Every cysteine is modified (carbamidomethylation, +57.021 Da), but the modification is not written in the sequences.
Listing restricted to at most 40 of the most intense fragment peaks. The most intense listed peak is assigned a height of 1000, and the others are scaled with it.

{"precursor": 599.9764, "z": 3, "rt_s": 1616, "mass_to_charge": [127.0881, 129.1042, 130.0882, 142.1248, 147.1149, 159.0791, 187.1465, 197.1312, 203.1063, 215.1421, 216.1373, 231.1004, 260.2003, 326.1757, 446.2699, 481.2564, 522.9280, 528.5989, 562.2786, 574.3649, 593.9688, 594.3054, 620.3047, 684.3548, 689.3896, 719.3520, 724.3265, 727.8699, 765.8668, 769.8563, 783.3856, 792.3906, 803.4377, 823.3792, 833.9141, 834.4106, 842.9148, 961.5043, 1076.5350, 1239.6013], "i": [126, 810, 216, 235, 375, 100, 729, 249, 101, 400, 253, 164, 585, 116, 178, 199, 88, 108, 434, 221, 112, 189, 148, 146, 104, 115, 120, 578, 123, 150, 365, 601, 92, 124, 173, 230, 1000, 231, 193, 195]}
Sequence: ITESKYDGTNDKGELK
How sure: 99%
Other contenders: none
Calculated monoisotopic mass: 1796.8792 Da
Precursor error: +15.6 ppm
Backbone bonds with an ion: 13 of 15
Marked peaks: y15(2+) at 842.91, y1-H2O at 129.10, a2 at 187.15, y14(2+) at 792.39, y2 at 260.20, y13(2+) at 727.87, y15(3+) at 562.28, b2 at 215.14, y1 at 147.11, y14-H2O(2+) at 783.39, internal SK at 216.14, b2-H2O at 197.13, y9 at 961.50, y15-NH3(2+) at 834.41, y5 at 574.36, y1-NH3 at 130.09, y9(2+) at 481.26, y11 at 1239.60, y10 at 1076.54, precursor-NH3(3+) at 594.31, y4 at 446.27, y15-H2O(2+) at 833.91, internal TE at 231.10, b14(2+) at 769.86, y11(2+) at 620.30, y12(2+) at 684.35, b3-H2O at 326.18, y13-NH3(2+) at 719.35, precursor-H2O(3+) at 593.97, y14(3+) at 528.60, y6 at 689.39, internal TE-CO at 203.11, internal GT at 159.08, y7 at 803.44

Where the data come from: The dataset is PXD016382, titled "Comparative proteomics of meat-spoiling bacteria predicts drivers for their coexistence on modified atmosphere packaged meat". Recorded for this sample: material: bacterial cells; medium: meat simulation medium; time: exponential growth phase. Enzyme used for proteolysis: trypsin. Note that the data were acquired on Q Exactive HF-X with HCD fragmentation.